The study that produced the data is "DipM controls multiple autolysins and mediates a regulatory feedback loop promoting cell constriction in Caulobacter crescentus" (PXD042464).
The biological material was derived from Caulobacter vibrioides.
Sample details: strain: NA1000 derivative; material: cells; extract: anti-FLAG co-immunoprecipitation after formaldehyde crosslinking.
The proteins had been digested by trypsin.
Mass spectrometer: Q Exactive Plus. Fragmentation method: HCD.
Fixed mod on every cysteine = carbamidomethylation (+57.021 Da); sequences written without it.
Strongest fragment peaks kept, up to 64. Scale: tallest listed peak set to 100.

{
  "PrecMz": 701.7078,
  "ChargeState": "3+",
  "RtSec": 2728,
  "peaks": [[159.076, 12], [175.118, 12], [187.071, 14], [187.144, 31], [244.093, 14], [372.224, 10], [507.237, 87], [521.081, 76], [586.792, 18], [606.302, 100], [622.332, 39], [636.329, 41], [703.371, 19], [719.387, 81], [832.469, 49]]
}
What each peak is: 175.118 y(1) +R | 507.237 y(5) | 606.302 y(6) +V | 719.387 y(7) +L | 832.469 y(8) +I | 187.071 b(2) +DA | 244.093 b(3) +G | 586.792 b(11)^2 | 636.329 b(12)^2 +V | 159.076 a(2)
Possible peptides:
1. DAGLKKSDIDEVILVGGMSR (confidence 90%)
PTMs: none | Molecular formula: C89H155N25O31S | Mass error: -1.2 ppm | Explained intensity: 71% | Protein: Chaperone protein DnaK (dnaK, P20442) | Residues: 321-340